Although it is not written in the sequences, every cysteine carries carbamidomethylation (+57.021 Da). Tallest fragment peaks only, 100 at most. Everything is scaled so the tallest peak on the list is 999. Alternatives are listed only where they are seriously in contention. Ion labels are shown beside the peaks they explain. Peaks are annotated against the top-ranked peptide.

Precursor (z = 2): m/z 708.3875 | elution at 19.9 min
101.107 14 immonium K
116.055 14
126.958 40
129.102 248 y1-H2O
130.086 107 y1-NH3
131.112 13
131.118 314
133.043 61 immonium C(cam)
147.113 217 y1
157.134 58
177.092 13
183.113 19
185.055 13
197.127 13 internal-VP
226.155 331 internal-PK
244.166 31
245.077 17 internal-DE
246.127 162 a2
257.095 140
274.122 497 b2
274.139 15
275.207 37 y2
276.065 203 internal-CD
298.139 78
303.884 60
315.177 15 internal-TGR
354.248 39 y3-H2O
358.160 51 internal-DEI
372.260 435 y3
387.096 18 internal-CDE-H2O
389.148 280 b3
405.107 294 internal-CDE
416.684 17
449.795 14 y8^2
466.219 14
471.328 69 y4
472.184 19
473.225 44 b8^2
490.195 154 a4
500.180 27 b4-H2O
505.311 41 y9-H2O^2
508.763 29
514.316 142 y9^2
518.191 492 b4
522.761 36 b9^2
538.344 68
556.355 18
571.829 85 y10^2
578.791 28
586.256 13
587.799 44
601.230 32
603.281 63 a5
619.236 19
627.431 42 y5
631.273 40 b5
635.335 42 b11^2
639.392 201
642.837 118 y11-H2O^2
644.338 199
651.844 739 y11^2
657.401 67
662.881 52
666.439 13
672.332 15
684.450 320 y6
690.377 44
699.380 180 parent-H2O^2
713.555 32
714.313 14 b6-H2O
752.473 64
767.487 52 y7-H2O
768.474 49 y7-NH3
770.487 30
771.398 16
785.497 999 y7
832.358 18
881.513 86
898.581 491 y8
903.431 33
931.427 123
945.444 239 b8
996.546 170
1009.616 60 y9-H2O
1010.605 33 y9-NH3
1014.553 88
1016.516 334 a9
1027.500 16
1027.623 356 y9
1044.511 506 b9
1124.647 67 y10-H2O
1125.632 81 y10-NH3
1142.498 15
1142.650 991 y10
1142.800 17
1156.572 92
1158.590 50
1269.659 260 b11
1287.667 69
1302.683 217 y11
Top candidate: ICDEITGRVPKK
How sure: 99%
Elemental formula: C60H106N18O19S
Calculated mass: 1414.7602 Da
Error: +0.2 ppm
Intensity explained: 80%
Bond coverage: 11 of 11
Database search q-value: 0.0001
Species: Homo sapiens
Measured neutral mass: 1414.760 Da

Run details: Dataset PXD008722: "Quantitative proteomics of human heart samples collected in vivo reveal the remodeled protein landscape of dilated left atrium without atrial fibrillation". Organism: Homo sapiens. Recorded for this sample: material: right atrium biopsy; clinical group: mitral valve regurgitation; fraction: 2. Proteolysis was carried out with trypsin. These are HCD spectra acquired on Q Exactive.